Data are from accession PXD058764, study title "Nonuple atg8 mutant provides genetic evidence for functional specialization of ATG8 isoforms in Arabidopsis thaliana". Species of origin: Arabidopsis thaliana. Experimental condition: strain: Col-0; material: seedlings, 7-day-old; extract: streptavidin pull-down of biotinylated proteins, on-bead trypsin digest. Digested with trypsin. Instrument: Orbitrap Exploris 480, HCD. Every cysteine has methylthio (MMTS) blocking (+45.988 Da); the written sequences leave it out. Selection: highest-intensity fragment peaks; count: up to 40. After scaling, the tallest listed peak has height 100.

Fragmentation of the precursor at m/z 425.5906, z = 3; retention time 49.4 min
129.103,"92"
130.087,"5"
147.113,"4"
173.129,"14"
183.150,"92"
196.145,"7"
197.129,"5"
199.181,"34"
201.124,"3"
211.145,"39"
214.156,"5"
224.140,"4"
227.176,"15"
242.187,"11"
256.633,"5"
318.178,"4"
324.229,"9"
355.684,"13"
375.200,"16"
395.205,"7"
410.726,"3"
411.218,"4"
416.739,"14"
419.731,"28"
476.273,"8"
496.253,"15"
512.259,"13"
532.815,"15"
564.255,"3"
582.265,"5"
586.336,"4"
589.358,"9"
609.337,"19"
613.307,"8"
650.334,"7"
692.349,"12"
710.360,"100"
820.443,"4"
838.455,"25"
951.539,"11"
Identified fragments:
* 147.11 = y1
* 318.18 = y4
* 375.20 = y5
* 512.26 = y6
* 256.63 = y6 2+
* 613.31 = y7
* 710.36 = y8
* 355.68 = y8 2+
* 838.46 = y9
* 419.73 = y9 2+
* 951.54 = y10
* 476.27 = y10 2+
* 532.82 = y11 2+
* 589.36 = y12 2+
* 211.15 = b2
* 324.23 = b3
* 129.10 = y1-H2O
* 130.09 = y1-NH3
* 692.35 = y8-H2O
* 820.44 = y9-H2O
* 410.73 = y9-H2O 2+
* 411.22 = y9-NH3 2+
* 183.15 = a2
* 199.18 = int. II-CO
* 227.18 = int. II
* 242.19 = int. IK
Match: PIIIKPTHGGGGK
Reliability: 99%
Mods: none
Elemental formula: C58H99N17O15
Calculated monoisotopic mass: 1273.7507 Da
Explained intensity: 84%
Bonds covered: 10 of 12
Precursor neutral mass: 1273.750 Da
Stretches of unproven order: none